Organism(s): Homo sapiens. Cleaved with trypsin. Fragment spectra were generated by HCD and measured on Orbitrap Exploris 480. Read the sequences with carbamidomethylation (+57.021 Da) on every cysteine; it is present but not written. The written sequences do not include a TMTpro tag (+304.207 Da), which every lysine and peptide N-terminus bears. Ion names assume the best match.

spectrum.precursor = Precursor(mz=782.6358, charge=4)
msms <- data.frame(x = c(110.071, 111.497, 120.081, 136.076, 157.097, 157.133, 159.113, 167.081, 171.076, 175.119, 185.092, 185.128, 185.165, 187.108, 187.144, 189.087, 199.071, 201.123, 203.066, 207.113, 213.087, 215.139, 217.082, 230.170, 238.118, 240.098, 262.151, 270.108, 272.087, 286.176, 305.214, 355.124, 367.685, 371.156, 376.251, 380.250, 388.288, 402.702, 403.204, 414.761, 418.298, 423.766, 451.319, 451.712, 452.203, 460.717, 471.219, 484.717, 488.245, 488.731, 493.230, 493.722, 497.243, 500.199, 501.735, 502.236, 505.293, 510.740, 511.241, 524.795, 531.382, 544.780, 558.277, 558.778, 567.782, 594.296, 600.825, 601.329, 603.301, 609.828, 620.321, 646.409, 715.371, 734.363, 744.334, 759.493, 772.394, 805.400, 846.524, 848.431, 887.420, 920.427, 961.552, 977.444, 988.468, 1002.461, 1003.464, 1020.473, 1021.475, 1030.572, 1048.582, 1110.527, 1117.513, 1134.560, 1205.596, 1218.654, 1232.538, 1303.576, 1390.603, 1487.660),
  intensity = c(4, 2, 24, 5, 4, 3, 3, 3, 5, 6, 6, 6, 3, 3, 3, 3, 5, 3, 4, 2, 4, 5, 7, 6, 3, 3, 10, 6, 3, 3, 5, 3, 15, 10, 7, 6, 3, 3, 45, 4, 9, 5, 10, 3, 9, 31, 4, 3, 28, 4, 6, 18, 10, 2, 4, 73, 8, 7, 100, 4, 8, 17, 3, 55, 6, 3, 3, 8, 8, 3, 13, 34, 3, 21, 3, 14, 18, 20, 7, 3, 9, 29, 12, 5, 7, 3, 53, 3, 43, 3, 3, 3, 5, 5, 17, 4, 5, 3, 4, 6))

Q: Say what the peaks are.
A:
y1 +R: 175.119
y2 +S: 262.151
y4 +PE: 488.245
y5 +L: 601.329
y6 +N: 715.371
y7 +G: 772.394
y8 +D: 887.420
y9 +T: 988.468
y10 +E: 1117.513
y11 +D: 1232.538
y12 +A: 1303.576
y13 +S: 1390.603
y14 +P: 1487.660
y14^2: 744.334
b1 +L: 418.298
b2 +L: 531.382
b3 +D: 646.409
b4 +L: 759.493
b5 +S: 846.524
b6 +D: 961.552
b7 +S: 1048.582
y4-NH3: 471.219
b7-H2O: 1030.572
b9-H2O: 1218.654
int PSAD: 371.156
int PSADE: 500.199
imm(F): 120.081
intact tag: 305.214

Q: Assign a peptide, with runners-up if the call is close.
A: LLDLSDSTSVASFPSADETDGNLPESR (almost certain)